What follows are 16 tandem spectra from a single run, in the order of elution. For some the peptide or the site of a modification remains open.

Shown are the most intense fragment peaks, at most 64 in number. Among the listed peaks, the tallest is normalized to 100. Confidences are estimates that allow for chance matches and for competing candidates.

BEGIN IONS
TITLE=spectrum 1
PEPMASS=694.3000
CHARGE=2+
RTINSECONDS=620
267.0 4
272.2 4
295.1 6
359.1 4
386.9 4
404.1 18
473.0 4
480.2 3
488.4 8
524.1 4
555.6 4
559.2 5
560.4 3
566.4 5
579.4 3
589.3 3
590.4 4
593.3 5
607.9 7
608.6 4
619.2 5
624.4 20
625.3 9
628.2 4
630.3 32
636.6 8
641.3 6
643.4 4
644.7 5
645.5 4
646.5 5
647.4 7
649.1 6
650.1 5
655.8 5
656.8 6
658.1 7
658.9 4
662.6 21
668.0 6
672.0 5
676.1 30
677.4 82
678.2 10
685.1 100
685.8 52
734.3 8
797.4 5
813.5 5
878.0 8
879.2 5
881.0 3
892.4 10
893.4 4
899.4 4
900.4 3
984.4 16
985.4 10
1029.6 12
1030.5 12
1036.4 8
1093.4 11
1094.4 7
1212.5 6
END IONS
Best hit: M[Oxidation]FGGSGTSSRPSSN
Probability: 99%
Other contenders: -
Peak identities: p-H2O++ (685.1), y6-NH3 (630.3), y4 (404.1), b10 (984.4), y12 (1093.4), y9 (892.4), b10 isotope (985.4), y7 (734.3), y11 (1036.4), y12 isotope (1094.4), y6 (647.4), b2 (295.1), y9 isotope (893.4), a2 (267.0)

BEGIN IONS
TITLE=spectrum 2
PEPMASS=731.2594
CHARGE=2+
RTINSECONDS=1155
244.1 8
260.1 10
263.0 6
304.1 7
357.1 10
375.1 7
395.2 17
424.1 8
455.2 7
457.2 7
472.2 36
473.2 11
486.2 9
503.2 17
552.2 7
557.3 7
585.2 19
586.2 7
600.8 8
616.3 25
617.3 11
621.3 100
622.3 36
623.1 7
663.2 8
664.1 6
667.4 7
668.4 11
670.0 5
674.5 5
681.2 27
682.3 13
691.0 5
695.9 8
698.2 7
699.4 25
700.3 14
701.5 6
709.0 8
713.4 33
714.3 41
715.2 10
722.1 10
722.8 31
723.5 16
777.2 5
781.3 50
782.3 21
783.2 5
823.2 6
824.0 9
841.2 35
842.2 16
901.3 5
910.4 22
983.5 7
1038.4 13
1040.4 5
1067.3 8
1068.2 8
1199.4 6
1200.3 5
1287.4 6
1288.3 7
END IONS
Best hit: M[Oxidation]DC[Carbamidomethyl]Q[Deamidated]EC[Carbamidomethyl]PEGYR
Probability: 85%
Other contenders: another sequence or form, probability 15%
Peak identities: y5 (621.3), y6 (781.3), y5 isotope (622.3), b6 (841.2), b5 (681.2), y7 (910.4), y6 isotope (782.3), y3 (395.2), b6 isotope (842.2), b5 isotope (682.3), p-H2O++ (722.1), b8 (1067.3), b5-H2O (663.2), b4 (552.2), b2 (263.0), b10 (1287.4), y9 (1199.4), b6-H2O (823.2), y9 isotope (1200.3)

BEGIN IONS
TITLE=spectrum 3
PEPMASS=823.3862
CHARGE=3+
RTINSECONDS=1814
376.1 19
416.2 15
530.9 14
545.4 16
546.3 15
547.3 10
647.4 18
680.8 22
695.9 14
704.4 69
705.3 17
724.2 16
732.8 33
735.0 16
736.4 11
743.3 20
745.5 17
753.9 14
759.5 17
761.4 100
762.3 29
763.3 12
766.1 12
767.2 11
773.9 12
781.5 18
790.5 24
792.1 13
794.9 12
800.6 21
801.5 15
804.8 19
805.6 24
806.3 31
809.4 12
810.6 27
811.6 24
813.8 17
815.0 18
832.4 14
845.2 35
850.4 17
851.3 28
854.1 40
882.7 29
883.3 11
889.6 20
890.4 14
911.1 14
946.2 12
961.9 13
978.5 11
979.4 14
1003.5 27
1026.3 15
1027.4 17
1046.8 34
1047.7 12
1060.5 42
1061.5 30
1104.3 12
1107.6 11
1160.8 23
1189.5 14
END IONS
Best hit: ASGIEGHVVQEGNEGGGGAGGTGLGGDK selected as M+1
Probability: 85%
Other contenders: another sequence or form, probability 15%
Peak identities: y9 (761.4), y8 or b14++ (704.4), y14 (1060.5), b19++ (854.1), b24++ (1046.8), b15++ (732.8), y14 isotope (1061.5), y9 isotope (762.3), b20++ (882.7), y13 (1003.5), y17++ (680.8), y11 (889.6), y4 (376.1), y7 (647.4), y18++ (745.5), b9 (850.4), y6 (546.3), y10 (832.4), b21++ (911.1), y15 (1189.5), y11 isotope (890.4), y14++ (530.9), b22++ (961.9), y19++ or b18-H2O++ (809.4), b11 (1107.6), b10 (978.5)

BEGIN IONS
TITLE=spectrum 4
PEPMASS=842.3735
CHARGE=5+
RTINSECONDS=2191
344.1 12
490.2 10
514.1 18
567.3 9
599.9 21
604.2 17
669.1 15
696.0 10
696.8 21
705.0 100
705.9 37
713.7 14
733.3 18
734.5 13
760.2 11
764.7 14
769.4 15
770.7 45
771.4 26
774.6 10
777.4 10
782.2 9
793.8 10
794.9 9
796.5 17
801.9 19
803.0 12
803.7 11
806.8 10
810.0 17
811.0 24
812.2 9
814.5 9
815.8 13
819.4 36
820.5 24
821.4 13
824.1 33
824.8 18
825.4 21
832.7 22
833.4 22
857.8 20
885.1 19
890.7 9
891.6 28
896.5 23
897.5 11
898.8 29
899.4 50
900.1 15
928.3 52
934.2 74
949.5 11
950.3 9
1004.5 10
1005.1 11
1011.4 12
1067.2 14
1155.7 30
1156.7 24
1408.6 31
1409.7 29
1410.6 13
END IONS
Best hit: KP[Oxidation]GYIHGGAASTTHGDMVPEDGDPYTQPEDGNYENESVR selected as M+1
Probability: 70%
Other contenders: KPGYIHGGAASTTHGDM[Oxidation]VPEDGDPYTQPEDGNYENESVR selected as M+1, probability 15%
The peaks do not settle the modification site.
Peak identities for the leading candidate: y12++ (705.0), b18++ (899.4), b23+++ (770.7), y14++ (819.4), y12 (1408.6), b23++ (1155.7), y12 isotope (1409.7), y7 (896.5), b25+++ (857.8), y6 (733.3), y5 (604.2), b7 (769.4), b21+++ (713.7), y16++ (949.5), y4 (490.2)

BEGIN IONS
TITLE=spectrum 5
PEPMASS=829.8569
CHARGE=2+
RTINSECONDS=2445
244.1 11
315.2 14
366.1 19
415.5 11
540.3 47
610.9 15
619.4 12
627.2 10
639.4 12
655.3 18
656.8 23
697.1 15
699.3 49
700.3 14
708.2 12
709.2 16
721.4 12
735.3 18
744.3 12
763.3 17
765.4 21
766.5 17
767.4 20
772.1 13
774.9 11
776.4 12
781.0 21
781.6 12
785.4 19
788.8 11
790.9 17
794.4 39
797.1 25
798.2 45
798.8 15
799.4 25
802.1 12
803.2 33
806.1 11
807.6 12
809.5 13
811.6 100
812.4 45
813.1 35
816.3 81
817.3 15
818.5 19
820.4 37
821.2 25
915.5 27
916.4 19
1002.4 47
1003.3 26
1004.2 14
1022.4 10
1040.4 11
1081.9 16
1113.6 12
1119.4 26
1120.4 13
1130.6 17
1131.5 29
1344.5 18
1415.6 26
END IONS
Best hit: unidentified

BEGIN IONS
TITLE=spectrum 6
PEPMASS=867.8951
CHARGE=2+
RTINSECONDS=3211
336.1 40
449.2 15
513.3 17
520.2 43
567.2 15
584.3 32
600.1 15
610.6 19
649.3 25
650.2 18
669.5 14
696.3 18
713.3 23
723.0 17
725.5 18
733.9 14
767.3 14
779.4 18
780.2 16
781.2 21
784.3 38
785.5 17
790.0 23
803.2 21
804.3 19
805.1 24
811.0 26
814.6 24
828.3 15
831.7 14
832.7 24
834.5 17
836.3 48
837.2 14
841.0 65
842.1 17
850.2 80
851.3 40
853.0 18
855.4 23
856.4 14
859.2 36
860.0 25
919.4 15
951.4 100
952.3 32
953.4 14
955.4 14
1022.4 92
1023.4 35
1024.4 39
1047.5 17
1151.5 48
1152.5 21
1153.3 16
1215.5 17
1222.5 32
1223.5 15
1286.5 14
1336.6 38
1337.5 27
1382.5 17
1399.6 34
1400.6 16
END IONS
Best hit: GVEINAEAGNMEAIC[Carbamidomethyl]R[Deamidated]
Probability: 25%
Other contenders: another sequence or form, probability 75%
Peak identities: y8 (951.4), y9 (1022.4), y10 (1151.5), y4 (520.2), y2 (336.1), b8 (784.3), y12 (1336.6), p-H2O++ (859.2), y9 isotope (1023.4), b14 (1399.6), y11 (1222.5), b6 (584.3), y8 isotope (952.3), y12 isotope (1337.5), y5 (649.3), y14++ (790.0), b7 (713.3), y10 isotope (1152.5), b7-NH3 (696.3), y13++ (725.5), b8 isotope (785.5), b14-NH3 (1382.5), b5 (513.3), b12 (1215.5), b14 isotope (1400.6), y11 isotope (1223.5), b6-NH3 or y10-H2O++ (567.2), y3 (449.2), b10 (955.4), b8-NH3 (767.3), b13 (1286.5)

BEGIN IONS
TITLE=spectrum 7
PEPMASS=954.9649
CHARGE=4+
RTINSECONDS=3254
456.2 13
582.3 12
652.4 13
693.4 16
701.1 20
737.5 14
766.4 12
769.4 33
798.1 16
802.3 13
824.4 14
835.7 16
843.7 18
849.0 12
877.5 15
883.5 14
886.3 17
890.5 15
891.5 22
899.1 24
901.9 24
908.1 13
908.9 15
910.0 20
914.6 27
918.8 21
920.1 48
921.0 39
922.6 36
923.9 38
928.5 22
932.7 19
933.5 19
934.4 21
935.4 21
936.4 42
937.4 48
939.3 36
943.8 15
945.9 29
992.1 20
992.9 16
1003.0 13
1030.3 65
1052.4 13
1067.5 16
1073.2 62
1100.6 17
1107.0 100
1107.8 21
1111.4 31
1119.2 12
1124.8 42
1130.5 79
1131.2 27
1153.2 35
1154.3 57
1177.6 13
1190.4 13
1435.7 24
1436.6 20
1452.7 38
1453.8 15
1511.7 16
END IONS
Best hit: LGDAAATENNTGPEAVGPSRPLPEAPHGAVDSGM[Oxidation]LWSK selected as M+1
Probability: 90%
Other contenders: -
Peak identities: y32+++ (1107.0), y33+++ (1130.5), y30+++ (1030.3), y31+++ (1073.2), y34+++ (1154.3), y27+++ (920.1), y21++ (1124.8), y8 (939.3), y22++ (1153.2), y22+++ (769.4), b16 (1511.7), y7 (824.4), y6 (737.5), y23+++ (802.3), y12++ (652.4), b7-H2O (582.3)

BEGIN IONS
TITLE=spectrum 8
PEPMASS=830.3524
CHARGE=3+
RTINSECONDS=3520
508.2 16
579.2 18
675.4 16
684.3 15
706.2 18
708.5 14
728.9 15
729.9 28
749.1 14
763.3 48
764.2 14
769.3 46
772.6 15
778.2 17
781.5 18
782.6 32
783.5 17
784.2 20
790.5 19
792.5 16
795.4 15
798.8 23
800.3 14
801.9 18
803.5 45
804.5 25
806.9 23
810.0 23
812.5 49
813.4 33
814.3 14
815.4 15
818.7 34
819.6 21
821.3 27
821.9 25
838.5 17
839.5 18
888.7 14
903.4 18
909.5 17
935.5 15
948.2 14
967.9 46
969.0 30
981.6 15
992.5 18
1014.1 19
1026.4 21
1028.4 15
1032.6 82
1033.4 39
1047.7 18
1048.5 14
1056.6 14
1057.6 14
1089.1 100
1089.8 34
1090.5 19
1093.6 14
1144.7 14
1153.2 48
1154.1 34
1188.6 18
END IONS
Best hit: IAQLEEELEEEQGNM[Oxidation]EAMSDR and a sodium ion in place of a proton (+21.982 Da), position not fixed by the fragments
Probability: 90%
Other contenders: -
Peak identities: y18++ (1089.1), y17++ (1032.6), y19++ (1153.2), y16++ (967.9), y13++ (782.6), y9 (1026.4), y15++ (903.4), y20++ (1188.6), y5 (579.2), y4 (508.2), b6 (684.3)

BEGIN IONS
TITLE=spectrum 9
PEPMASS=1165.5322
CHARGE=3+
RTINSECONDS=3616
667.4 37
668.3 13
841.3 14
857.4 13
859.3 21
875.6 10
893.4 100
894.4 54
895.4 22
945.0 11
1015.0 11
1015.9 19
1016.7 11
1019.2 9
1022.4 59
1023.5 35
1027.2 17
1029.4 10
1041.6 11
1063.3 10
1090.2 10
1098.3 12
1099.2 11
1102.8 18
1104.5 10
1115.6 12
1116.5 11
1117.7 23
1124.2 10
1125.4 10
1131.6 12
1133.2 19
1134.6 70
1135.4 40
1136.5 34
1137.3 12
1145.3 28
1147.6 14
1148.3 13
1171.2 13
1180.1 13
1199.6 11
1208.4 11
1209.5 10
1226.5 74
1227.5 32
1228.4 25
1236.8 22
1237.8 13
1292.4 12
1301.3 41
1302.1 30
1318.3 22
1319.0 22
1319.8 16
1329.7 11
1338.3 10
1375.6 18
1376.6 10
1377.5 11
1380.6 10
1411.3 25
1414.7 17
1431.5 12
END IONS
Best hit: SSEGPSEGQPAAQPEM[Oxidation]ESELETALEPEPPQPTK selected as M+1
Probability: 85%
Other contenders: SSEGPSEGQPAAQP[Oxidation]EMESELETALEPEPPQPTK selected as M+1, probability 5%
The peaks do not settle the modification site.
Peak identities for the leading candidate: y8 (893.4), b13 (1226.5), y20++ (1134.6), y9 (1022.4), y8 isotope (894.4), b25++ (1301.3), y6 (667.4), y9 isotope (1023.5), b13 isotope (1227.5), y24++ (1318.3), b9 (859.3), b23++ (1180.1), y6 isotope (668.3), b20++ (1029.4)

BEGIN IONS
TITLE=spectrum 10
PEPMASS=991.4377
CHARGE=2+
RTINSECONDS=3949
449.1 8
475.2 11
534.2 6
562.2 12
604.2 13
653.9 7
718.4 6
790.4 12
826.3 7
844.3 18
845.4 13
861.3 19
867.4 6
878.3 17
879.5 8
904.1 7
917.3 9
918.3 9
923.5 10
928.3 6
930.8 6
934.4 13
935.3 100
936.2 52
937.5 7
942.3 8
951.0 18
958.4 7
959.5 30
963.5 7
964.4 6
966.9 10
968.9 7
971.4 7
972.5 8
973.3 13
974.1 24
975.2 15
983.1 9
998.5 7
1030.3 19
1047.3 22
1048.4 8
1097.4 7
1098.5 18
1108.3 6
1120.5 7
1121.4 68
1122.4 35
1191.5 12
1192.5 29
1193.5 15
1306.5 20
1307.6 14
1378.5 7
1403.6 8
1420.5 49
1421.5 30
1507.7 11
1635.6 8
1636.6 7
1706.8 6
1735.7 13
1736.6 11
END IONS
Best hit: unknown

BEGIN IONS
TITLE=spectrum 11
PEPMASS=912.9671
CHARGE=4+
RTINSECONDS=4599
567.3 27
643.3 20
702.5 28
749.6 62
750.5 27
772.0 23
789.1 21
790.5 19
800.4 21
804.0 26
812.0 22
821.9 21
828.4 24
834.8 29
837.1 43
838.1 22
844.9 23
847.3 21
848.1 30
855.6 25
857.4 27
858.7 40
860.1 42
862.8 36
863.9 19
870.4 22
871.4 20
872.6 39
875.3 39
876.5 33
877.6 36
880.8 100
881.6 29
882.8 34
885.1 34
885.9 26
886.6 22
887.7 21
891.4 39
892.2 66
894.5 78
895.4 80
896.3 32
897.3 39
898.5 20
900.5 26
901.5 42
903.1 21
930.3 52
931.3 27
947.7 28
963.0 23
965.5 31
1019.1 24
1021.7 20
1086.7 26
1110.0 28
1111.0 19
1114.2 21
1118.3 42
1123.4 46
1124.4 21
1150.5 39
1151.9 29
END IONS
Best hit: GSSATGSDVIQM[Oxidation]TPQEIAVSLRPGEQTTFQLQVR selected as M+1
Probability: 70%
Other contenders: GSSATGSDVIQMTP[Oxidation]QEIAVSLRPGEQTTFQLQVR selected as M+1, probability 15%
The peaks do not settle the modification site.
Peak identities for the leading candidate: b18++ (895.4), b22++ (1123.4), b17++ (860.1), b12 or y20++ (1150.5), b10 (875.3), y7 (891.4), y17++ (965.5), y12++ (702.5), b10-H2O (857.4), y19++ (1086.7), y5 (643.3), y6 (790.5)

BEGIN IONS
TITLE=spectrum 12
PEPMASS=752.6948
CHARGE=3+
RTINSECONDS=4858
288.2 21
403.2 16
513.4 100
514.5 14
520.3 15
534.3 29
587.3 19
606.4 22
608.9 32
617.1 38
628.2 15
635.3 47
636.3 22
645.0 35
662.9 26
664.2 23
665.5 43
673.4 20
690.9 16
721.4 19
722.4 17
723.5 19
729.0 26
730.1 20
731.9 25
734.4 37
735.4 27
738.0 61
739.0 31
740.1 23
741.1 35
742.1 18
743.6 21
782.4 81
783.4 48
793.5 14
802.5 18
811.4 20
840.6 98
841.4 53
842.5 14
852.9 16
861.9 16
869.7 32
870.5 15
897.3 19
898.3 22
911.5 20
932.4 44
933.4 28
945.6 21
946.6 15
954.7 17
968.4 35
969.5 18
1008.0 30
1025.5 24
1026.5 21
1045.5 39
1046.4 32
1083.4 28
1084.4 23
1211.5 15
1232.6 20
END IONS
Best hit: C[Carbamidomethyl]SVIR[Deamidated]DSLLQDGEFTMDLR
Probability: 75%
Other contenders: another sequence or form, probability 25%
Peak identities: y6 (782.4), b13++ (738.0), y6 isotope (783.4), y5 (635.3), b8 (932.4), b9 (1045.5), b11++ (645.0), y8 (968.4), b9 isotope (1046.4), y4 (534.3), b8 isotope (933.4), y9 (1083.4), b13-H2O++ (729.0), y11++ (662.9), y9 isotope (1084.4), y10++ (606.4), y5 isotope (636.3), y2 (288.2), b14++ or y14-H2O++ (811.4), y7 (911.5), b12++ (673.4), b10++ (587.3), b14-H2O++ (802.5), y8 isotope (969.5), b15-H2O++ (852.9), y3 (403.2), b15++ (861.9), y10 (1211.5)

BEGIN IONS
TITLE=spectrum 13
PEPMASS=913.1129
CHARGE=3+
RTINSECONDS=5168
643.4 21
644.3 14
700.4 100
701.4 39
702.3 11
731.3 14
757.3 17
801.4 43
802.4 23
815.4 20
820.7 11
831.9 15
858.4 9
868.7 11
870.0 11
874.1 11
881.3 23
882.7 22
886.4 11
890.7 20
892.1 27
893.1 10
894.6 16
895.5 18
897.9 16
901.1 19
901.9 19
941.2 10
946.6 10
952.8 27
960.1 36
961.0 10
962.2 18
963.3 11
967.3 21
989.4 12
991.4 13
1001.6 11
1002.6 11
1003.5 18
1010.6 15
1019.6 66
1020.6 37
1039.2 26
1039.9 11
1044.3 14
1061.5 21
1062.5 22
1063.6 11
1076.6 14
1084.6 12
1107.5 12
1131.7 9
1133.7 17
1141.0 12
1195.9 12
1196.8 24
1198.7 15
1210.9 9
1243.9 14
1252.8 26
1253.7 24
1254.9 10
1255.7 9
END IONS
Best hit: QGAAC[Carbamidomethyl]N[Deamidated]VLFVNSVDMESLTGPQAISK
Probability: 65%
Other contenders: Q[Deamidated]GAAC[Carbamidomethyl]NVLFVNSVDMESLTGPQAISK, probability 20%; another sequence or form, probability 15%
The peaks do not settle the modification site.
Peak identities for the leading candidate: y7 (700.4), b19++ (1019.6), y8 (801.4), y7 isotope (701.4), b18-H2O++ (960.1), b24++ (1252.8), y8 isotope (802.4), b10 (1061.5), y6 (643.4), b8 (815.4), y18++ (962.2), y10 (1001.6)

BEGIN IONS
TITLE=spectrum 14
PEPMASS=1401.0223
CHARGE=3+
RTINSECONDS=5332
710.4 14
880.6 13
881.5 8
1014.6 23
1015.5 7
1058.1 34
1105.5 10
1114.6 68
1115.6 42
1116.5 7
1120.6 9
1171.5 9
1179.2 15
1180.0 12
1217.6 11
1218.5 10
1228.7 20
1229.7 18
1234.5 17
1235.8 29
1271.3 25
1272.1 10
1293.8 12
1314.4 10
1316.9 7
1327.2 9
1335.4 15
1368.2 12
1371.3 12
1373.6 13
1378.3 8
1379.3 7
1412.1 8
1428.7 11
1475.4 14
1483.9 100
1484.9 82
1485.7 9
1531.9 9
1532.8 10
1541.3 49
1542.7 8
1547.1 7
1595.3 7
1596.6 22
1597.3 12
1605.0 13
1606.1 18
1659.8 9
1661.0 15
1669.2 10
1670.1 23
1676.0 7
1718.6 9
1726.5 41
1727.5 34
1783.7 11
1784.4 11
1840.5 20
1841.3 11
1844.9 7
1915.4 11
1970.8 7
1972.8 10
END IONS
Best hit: IFLM[Oxidation]DLNEQNPEAQALEISGGLDQESLNPHGISTFIDK selected as M+1
Probability: 90%
Other contenders: -
Peak identities: y28++ (1483.9), y10 (1114.6), y29++ (1541.3), y32++ (1726.5), y20++ (1058.1), y23++ (1235.8), y24++ (1271.3), y19++ (1014.6), y11 (1228.7), y11 isotope (1229.7), b10 (1234.5), y22++ (1179.2), b30++ (1661.0), y25++ (1335.4), y6 (710.4), y8 (880.6), y30++ (1605.0), y13 (1428.7), b10-NH3 (1217.6), y31++ (1669.2), b10-NH3 isotope (1218.5), b13 or y29-H2O++ (1531.9), b14 (1659.8), b9 (1120.6), y8 isotope (881.5)

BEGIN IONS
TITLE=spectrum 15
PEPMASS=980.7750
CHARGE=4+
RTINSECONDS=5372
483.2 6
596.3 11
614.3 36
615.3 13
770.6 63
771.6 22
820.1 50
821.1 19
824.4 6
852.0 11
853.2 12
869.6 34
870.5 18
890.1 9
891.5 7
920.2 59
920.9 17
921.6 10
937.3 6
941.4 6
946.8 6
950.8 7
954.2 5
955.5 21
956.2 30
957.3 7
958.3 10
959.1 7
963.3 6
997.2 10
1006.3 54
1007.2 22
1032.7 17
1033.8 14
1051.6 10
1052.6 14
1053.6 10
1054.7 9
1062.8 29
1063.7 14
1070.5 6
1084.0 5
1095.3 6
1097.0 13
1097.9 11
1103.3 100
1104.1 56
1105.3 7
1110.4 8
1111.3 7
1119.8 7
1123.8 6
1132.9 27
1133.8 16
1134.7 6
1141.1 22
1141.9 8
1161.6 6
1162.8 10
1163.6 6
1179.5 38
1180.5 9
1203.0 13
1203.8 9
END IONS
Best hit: VGSAADIPINISETDLSLLTATVVPPSGR[Deamidated]EEPC[Carbamidomethyl]LLKR
Probability: 25%
Other contenders: another sequence or form, probability 75%
Peak identities: y30+++ (1103.3), y13++ (770.6), y16++ (920.2), y18++ or b20++ (1006.3), y14++ (820.1), b7 (614.3), y15++ (869.6), y19++ (1062.8), b19++ or y17++ (955.5), b7 isotope (615.3), b7-H2O (596.3), b11 (1051.6), b20-H2O++ or y18-H2O++ (997.2), b10-NH3 (921.6), y21++ (1162.8), b18-H2O++ (890.1), b6-H2O (483.2), b9 (824.4)

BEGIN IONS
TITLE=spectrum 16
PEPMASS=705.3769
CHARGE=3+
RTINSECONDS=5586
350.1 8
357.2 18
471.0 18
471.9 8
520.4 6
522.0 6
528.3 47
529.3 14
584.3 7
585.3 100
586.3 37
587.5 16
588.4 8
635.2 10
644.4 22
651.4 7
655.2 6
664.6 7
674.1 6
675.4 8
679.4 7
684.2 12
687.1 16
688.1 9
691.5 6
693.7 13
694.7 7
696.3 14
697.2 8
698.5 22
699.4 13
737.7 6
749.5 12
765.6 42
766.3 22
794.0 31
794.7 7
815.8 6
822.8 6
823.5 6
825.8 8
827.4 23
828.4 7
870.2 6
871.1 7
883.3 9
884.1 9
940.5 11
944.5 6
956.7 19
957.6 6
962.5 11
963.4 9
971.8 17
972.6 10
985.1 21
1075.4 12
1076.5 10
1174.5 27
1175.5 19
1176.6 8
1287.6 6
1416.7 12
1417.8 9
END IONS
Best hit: SDFN[Deamidated]GLNNVLVIELGGNPLK
Probability: 90%
Other contenders: -
Peak identities: y6 (585.3), y5 (528.3), b14++ (765.6), y6 isotope (586.3), b15++ (794.0), b11 (1174.5), y8 (827.4), y7 (698.5), b12++ (644.4), y18++ (956.7), b11 isotope (1175.5), y9++ (471.0), y3 (357.2), y5 isotope (529.3), y7 isotope (699.4), b13 (1416.7), b10 (1075.4), b9 (962.5), y9 (940.5), b6 (635.2), b10 isotope (1076.5), b13 isotope (1417.8), y17++ (883.3), b3 (350.1), y8 isotope (828.4), b12 (1287.6), y10++ (520.4)

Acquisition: The origin of the sample is Mus musculus. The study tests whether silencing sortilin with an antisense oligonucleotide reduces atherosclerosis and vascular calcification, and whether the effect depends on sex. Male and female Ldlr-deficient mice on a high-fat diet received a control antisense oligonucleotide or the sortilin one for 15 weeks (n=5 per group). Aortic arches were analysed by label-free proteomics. Sample details: material: aortic arch; genotype: Ldlr knockout; medium: high-fat diet; time: 15 weeks of treatment; treatment: control antisense oligonucleotide (ASO-CT). Peptides were produced with trypsin as the protease. MS/MS on Orbitrap Fusion Lumos, fragmentation by CID. Fragment m/z values are accurate only to about 0.5.